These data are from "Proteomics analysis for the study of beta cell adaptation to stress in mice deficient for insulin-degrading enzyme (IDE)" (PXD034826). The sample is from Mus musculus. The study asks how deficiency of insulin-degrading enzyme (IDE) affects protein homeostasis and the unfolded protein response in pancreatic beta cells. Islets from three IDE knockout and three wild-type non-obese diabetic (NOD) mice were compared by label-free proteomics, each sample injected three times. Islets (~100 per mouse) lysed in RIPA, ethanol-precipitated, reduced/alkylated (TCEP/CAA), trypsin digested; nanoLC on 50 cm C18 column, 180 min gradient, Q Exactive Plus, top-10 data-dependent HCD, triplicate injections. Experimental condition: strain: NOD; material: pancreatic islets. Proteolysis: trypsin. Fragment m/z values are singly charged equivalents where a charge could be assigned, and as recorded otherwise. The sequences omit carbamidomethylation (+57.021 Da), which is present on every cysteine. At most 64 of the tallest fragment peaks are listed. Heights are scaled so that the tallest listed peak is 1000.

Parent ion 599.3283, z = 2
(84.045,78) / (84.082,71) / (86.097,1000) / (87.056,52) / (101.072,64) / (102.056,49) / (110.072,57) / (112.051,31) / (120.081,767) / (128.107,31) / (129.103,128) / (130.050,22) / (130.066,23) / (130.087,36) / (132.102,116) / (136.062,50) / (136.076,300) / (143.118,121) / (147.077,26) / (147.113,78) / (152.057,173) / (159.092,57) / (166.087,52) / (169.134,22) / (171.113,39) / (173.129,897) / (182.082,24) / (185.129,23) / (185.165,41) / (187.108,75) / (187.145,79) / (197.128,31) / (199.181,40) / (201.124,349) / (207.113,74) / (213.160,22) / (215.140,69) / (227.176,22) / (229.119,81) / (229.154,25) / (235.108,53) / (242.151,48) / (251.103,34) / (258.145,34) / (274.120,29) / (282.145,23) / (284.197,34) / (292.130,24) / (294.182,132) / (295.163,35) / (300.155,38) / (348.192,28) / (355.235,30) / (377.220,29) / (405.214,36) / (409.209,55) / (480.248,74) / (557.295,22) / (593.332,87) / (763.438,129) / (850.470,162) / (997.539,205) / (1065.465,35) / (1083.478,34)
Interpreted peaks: 147.113: y1, 294.182: y2, 409.209: y3, 480.248: y4, 593.332: y5, 763.438: y7, 850.470: y8, 997.539: y9, 201.124: b2, 348.192: b3, 129.103: y1-H2O, 130.087: y1-NH3, 173.129: a2, 143.118: internal GI-CO, 171.113: internal GI, 185.129: internal LA, 199.181: internal IL-CO, 207.113: internal FS-CO, 227.176: internal IL, 235.108: internal FS, 258.145: internal SGI, 274.120: internal FSG-H2O, 284.197: internal GIL, 292.130: internal FSG, 300.155: internal LAD, 355.235: internal GILA, 405.214: internal IFSG, 84.082: immonium K-NH3, 86.097: immonium L/I, 120.081: immonium F
ID: SIFSGILADFK
Conf.: almost certain
Chemical formula: C57H88N12O16
Precursor error: -1.7 ppm
Matched intensity: 71%
Bond coverage: 8 of 10
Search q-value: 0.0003
Protein: 4-aminobutyrate aminotransferase, mitochondrial (Abat, P61922)
Species: Mus musculus
Order taken from the database: S1-I2, G5-I6